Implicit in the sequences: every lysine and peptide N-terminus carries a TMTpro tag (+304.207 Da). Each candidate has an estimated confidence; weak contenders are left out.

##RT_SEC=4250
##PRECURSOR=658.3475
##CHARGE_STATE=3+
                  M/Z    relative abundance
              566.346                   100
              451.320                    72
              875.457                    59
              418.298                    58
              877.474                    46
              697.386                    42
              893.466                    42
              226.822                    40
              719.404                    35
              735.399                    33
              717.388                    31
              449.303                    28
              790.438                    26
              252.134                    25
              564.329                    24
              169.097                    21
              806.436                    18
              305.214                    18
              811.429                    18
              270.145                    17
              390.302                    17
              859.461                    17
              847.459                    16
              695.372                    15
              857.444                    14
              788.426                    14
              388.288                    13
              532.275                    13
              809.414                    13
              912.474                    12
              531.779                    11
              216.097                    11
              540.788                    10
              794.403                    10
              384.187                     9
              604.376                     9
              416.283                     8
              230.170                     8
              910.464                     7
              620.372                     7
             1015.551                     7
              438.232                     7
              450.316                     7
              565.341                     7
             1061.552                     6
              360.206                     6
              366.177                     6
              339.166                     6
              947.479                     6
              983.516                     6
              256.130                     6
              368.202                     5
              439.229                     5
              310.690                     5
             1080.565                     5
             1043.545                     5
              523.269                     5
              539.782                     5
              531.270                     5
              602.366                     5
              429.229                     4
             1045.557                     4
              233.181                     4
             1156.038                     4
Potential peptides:
#1 IWDSSPATNMDK, confident, 99%
Mods: only the fixed ones
Precursor error: -0.7 ppm
Bonds covered: 11 of 11
Marked peaks: 169.097 internal PA, 216.097 internal TN, 252.134 internal PAT-H2O, 256.130 internal SPA, 270.145 internal PAT, 305.214 tag ion, 384.187 internal PATN, 390.302 a1, 418.298 b1, 451.320 y1, 531.779 y7-H2O^2+, 532.275 y7-NH3^2+, 540.788 y7^2+, 566.346 y2, 604.376 b2, 697.386 y3, 719.404 b3, 788.426 b4-H2O, 794.403 y4-NH3, 806.436 b4, 811.429 y4, 875.457 b5-H2O, 893.466 b5, 912.474 y5, 983.516 y6, 1043.545 b7-H2O, 1061.552 b7, 1080.565 y7

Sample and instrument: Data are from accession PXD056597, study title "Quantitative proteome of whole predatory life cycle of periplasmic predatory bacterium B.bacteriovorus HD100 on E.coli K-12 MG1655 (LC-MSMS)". The sample under study is from Bdellovibrio bacteriovorus HD100. Recorded for this sample: strain: HD100 and K-12 MG1655; material: cell pellet; genotype: wild type; medium: Ca/HEPES buffer. Proteolysis was carried out with trypsin. Run on Orbitrap Fusion Lumos.